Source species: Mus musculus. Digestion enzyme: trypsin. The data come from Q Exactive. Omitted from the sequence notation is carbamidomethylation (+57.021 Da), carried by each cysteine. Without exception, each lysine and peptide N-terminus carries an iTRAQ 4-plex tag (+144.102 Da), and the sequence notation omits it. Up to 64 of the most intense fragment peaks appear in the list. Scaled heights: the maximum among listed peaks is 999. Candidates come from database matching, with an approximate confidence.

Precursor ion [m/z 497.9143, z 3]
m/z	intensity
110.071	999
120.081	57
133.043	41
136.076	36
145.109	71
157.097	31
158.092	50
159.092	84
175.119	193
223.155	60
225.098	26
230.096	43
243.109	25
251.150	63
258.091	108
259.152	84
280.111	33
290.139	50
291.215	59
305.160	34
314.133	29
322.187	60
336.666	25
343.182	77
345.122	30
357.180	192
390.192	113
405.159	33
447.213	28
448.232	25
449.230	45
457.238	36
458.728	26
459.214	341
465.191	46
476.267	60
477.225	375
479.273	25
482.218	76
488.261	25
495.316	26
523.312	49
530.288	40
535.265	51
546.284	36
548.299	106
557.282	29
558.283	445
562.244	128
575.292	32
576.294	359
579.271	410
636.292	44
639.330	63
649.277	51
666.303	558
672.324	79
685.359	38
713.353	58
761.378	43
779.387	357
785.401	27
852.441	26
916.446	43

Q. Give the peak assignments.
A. y1 = 175.119, y2 = 322.187, y3 = 482.218, y4 = 579.271, y4²⁺ = 290.139, y5 = 666.303, y6 = 779.387, y7 = 916.446, y7²⁺ = 458.728, b1 = 259.152, b2 = 390.192, b3 = 477.225, b4 = 576.294, b5 = 713.353, b5²⁺ = 357.180, b7²⁺ = 457.238, y1-NH3 = 158.092, y2-NH3 = 305.160, y3-NH3 = 465.191, y4-NH3 = 562.244, y5-NH3 = 649.277, y6-H2O = 761.378, b3-H2O = 459.214, b4-H2O = 558.283, b7-H2O²⁺ = 448.232, a3 = 449.230, a4 = 548.299, a5 = 685.359, int. HL-CO = 223.155, int. PC-CO = 230.096, int. HL = 251.150, int. PC = 258.091, int. SPC = 345.122, int. PCF = 405.159, imm. H = 110.071, imm. F = 120.081, imm. C(cam) = 133.043, cleaved tag = 145.109

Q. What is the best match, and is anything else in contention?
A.
#1 NMSVHLSPCFR - 0.99

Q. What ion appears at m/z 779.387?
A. The ion y6 accounts for m/z 779.387: the last 6 residues (LSPCFR), charge 1+.

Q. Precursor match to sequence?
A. Using the theoretical m/z of 497.9154, one obtains an error of -2.2 ppm.

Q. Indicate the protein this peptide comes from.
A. Small ribosomal subunit protein uS17 (Rps11, P62281), residues 108 to 118; number of other genes with the same peptide: 1.

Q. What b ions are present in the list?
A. b1, b2, b3, b4, b5 and b7.